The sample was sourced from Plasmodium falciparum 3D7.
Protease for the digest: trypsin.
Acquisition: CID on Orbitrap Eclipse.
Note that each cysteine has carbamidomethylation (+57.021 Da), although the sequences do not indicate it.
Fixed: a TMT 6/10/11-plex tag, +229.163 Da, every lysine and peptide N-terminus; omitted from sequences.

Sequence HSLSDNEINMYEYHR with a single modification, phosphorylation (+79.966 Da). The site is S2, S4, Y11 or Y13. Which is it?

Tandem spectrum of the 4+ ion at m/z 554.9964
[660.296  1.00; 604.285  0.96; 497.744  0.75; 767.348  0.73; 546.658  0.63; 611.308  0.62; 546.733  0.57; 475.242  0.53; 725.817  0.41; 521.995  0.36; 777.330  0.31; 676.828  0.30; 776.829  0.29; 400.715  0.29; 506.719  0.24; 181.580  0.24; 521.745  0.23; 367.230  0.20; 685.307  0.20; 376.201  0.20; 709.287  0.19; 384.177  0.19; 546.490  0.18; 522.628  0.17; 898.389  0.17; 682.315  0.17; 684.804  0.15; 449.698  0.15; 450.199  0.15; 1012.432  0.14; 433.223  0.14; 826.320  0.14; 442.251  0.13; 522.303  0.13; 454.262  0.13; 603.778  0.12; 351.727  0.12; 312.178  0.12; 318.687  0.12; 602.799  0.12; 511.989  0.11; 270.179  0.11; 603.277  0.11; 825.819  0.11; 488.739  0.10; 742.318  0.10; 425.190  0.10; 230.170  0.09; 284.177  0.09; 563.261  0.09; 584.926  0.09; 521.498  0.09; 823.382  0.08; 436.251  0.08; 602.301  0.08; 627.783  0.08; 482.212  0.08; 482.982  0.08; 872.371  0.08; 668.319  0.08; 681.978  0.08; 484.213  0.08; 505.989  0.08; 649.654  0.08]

The answer is S4, corresponding to HSLS[+79.9663]DNEINMYEYHR. Fits S4, not S2: b3^2 at 284.177, b2 at 454.262 and y12^2 at 825.819. The assignment to S4 agrees with b7^2 at 546.733, b9^2 at 660.296 and y5 at 767.348, while the assignment to Y11 does not. Localization to S4 is in line with y4 at 604.285, b9^2 at 660.296 and y5 at 767.348; localization to Y13 is not.

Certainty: secure
Labelled peaks: 660.296 is b9^2, 604.285 is y4, 497.744 is b7-98^2, 767.348 is y5, 611.308 is b9-98^2, 546.733 is b7^2, 475.242 is y3, 725.817 is b10^2, 777.330 is y12-98^2 isotope, 676.828 is b10-98^2, 776.829 is y12-98^2, 506.719 is y7^2, 367.230 is b1, 685.307 is y10^2 isotope, 376.201 is b5-98^2, 384.177 is y5^2, 898.389 is y6, 684.804 is y10^2, 449.698 is y6^2, 450.199 is y6^2 isotope, 1012.432 is y7, 433.223 is b6-98^2, 826.320 is y12^2 isotope, 454.262 is b2, 603.778 is b8^2 isotope, 312.178 is y2, 318.687 is b4-98^2, 603.277 is b8^2, 825.819 is y12^2, 742.318 is y11^2, 425.190 is b5^2, 230.170 is cleaved tag, 284.177 is b3^2, 563.261 is y8^2, 436.251 is b2-18, 627.783 is y9^2, 482.212 is b6^2